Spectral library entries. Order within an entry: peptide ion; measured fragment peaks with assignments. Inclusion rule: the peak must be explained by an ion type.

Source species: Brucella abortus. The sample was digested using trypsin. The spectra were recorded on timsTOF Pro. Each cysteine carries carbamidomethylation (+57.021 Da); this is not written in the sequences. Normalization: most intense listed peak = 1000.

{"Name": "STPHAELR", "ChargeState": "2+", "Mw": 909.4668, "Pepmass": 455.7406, "peak_list": [[288.201, 21, "y2"], [313.174, 308, "y5++"], [338.144, 23, "internal HAE"], [403.214, 15, "y7-H2O++"], [412.225, 17, "y7++"], [417.246, 91, "y3"], [435.201, 37, "internal PHAE"], [446.735, 15, "parent-H2O++"], [488.284, 555, "y4"], [608.316, 32, "y5-NH3"], [625.342, 499, "y5"], [704.385, 45, "y6-H2O"], [705.371, 44, "y6-NH3"], [722.393, 1000, "y6"]]}
Est. probability: 99%

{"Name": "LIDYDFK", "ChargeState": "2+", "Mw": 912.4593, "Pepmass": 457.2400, "peak_list": [[294.183, 302, "y2"], [392.187, 53, "y3-NH3"], [394.126, 371, "internal DYD"], [409.206, 161, "y3"], [572.274, 342, "y4"], [670.280, 73, "y5-NH3"], [687.299, 1000, "y5"], [800.388, 219, "y6"]]}
Est. probability: 99%